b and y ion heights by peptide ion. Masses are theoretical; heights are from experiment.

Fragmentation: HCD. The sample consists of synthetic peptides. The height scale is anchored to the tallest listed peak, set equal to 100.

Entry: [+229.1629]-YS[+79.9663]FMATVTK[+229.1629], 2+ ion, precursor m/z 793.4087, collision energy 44
376.276(95) = y1,393.234(86) = b1,477.323(100) = y2,560.232(3) = b2,576.392(33) = y3,677.440(35) = y4,748.477(30) = y5,838.341(5) = b4,
879.517(14) = y6,1026.586(9) = y7

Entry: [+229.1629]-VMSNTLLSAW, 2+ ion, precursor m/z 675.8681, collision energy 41
205.097(29) = y1,276.134(7) = y2,329.239(20) = b1,460.279(17) = b2,547.311(18) = b3,661.354(59) = b4,762.402(100) = b5,875.486(33) = b6,
988.570(7) = b7

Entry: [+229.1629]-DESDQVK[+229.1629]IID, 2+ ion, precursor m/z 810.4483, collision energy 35
345.197(29) = b1,474.240(19) = b2,561.272(6) = b3,630.845(100) = b7++,676.299(61) = b4,687.387(61) = b8++,717.471(20) = y4,743.930(33) = b9++,
804.357(27) = b5,816.539(6) = y5,903.426(20) = b6,944.598(12) = y6,1059.625(2) = y7,1146.657(5) = y8,1275.699(4) = y9

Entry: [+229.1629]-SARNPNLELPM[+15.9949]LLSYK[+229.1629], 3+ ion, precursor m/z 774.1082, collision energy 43
272.674(12) = b3++,317.202(5) = b1,329.695(10) = b4++,376.276(51) = y1,378.222(2) = b5++,388.239(6) = b2,435.243(31) = b6++,491.785(20) = b7++,
539.339(31) = y2,544.340(7) = b3,556.307(100) = b8++,605.359(1) = y8++,612.849(28) = b9++,626.371(60) = y3,658.383(6) = b4,661.375(14) = b10++,
734.893(4) = b11++,739.455(23) = y4,852.539(8) = y5,869.479(6) = b6,982.563(3) = b7,999.575(2) = y6,1111.606(25) = b8,1224.690(5) = b9

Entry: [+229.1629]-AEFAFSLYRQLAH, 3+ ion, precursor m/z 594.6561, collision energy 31
156.077(100) = y1,227.114(16) = y2,301.207(2) = b1,340.198(2) = y3,394.214(2) = y6++,430.250(6) = b2,450.756(3) = y7++,468.257(1) = y4,
494.272(4) = y8++,567.806(2) = y9++,577.318(9) = b3,624.358(3) = y5,648.355(23) = b4,657.856(7) = b9++,721.885(15) = b10++,778.427(37) = b11++,
787.421(9) = y6,795.424(6) = b5,813.946(83) = b12++,882.456(5) = b6,900.505(4) = y7,987.537(5) = y8,995.540(1) = b7,1134.605(1) = y9